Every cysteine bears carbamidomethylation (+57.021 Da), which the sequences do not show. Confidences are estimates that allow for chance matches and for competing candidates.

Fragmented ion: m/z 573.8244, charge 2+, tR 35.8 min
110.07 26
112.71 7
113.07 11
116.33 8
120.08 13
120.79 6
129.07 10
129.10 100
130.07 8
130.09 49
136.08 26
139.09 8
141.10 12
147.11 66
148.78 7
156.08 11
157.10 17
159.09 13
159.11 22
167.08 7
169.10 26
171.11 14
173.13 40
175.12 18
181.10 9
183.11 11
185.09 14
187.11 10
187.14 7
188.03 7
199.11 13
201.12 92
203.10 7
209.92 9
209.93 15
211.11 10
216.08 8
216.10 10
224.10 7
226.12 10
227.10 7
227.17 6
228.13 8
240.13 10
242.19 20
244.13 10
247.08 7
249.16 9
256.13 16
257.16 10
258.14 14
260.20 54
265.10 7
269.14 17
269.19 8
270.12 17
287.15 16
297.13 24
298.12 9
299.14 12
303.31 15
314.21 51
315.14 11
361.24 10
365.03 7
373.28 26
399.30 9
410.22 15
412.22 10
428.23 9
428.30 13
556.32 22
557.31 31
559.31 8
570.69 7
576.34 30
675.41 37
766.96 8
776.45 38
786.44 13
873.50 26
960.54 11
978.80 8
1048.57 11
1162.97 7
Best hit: VSSPTVNTTLK
Confidence: firm
Alternatives: none
Modifications: none
Elemental formula: C49H87N13O18
Theoretical neutral mass: 1145.6292 Da
Precursor mass error: +4.4 ppm
Bond coverage: 8 of 10
From protein: Kinesin light chain 4 (Klc4, Q9DBS5)
Position in protein: 458-468
Organism: Mus musculus
Stretches of unproven order: V1-S2, N7-T8
Interpreted peaks: y1-H2O at 129.10; y1 at 147.11; y2 at 260.20; y1-NH3 at 130.09; y7 at 776.45; y6 at 675.41; y5 at 576.34; y8 at 873.50; b2-H2O at 169.10; a2 at 159.11; y2-H2O at 242.19; b3-H2O at 256.13; y9 at 960.54; b2 at 187.11; y3 at 361.24; internal PTVN at 412.22; y5-NH3 at 559.31

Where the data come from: The sample originates from Mus musculus. The sample was digested using trypsin. Fragmentation by HCD; spectra measured on Q Exactive HF.